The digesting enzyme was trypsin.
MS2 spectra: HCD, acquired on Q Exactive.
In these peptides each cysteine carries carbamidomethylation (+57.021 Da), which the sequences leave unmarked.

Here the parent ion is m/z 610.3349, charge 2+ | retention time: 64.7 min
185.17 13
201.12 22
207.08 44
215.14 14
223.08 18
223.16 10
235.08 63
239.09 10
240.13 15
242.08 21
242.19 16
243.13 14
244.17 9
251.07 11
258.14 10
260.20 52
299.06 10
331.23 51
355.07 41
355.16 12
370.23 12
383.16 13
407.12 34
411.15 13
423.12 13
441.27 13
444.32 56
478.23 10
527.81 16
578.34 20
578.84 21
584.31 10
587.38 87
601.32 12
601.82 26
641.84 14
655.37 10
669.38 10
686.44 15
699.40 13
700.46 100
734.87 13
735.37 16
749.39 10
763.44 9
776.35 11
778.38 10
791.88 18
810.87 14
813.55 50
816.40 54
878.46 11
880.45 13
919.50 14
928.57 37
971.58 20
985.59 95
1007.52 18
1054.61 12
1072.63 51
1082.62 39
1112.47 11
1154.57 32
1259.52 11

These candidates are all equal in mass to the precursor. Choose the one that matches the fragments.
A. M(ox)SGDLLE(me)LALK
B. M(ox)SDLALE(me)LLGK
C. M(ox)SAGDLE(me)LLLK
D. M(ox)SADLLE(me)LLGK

Best fit: A
Counting the matched b and y ions gives 12 for A, 4 for B, 4 for C and 4 for D.

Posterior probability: 90%
Peak labels: [(260.20, "y2"), (331.23, "y3"), (444.32, "y4"), (587.38, "y5"), (700.46, "y6"), (813.55, "y7"), (928.57, "y8"), (985.59, "y9"), (1072.63, "y10"), (235.08, "b2"), (407.12, "b4"), (776.35, "b7"), (242.19, "y2-H2O"), (1054.61, "y10-H2O"), (527.81, "y10-H2O++"), (207.08, "a2"), (578.34, "prec-CH4SO++"), (601.32, "prec-H2O++"), (601.82, "prec-NH3++"), (370.23, "internal LLE(me)"), (441.27, "internal LE(me)LA"), (578.84, "prec-CH4SO++ iso1")]